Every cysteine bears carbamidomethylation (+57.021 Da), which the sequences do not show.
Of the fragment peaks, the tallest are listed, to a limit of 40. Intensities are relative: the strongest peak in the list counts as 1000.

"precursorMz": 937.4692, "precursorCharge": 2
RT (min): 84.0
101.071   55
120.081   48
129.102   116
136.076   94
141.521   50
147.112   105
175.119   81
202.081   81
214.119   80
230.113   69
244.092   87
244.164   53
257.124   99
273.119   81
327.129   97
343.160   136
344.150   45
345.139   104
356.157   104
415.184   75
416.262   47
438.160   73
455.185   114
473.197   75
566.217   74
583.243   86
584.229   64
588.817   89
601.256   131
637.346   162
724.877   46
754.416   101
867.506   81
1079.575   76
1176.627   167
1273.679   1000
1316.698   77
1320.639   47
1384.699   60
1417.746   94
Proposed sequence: GDATQQPPPDLPSYLFK
Confidence: 0.99
Mods: none | Formula: C86H128N20O27 | Calculated mass: 1872.9258 Da | Mass error: -1.0 ppm | Intensity explained: 69% | Cleavages seen: 8 of 16 | Measured neutral mass: 1872.924 Da | Order not fixed by the main ion series: G1-A3, P9-L11, P12-F16
Fragment assignments:
147.112 → y1
754.416 → y6
1079.575 → y9
1176.627 → y10
588.817 → y10^2+
1273.679 → y11
637.346 → y11^2+
244.092 → b3
345.139 → b4
473.197 → b5
601.256 → b6
129.102 → y1-H2O
1384.699 → y12-NH3
327.129 → b4-H2O
455.185 → b5-H2O
583.243 → b6-H2O
584.229 → b6-NH3
230.113 → TQ internal
257.124 → QQ internal
101.071 → imm(Q)
120.081 → imm(F)
136.076 → imm(Y)

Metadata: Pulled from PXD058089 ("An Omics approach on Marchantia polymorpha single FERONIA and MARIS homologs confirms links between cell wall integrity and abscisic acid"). The sample material stems from Marchantia polymorpha. Experimental condition: run type: fraction series; material: thallus with rhizoids; pooled conditions: Tak-1, Tak-2, Mpfer-1, Mpmri-1; extract: strong cation exchange fractionation; fraction: SCX fraction 5. Proteins were cut into peptides with trypsin. Instrument used: Q Exactive Plus. Fragmentation used: HCD.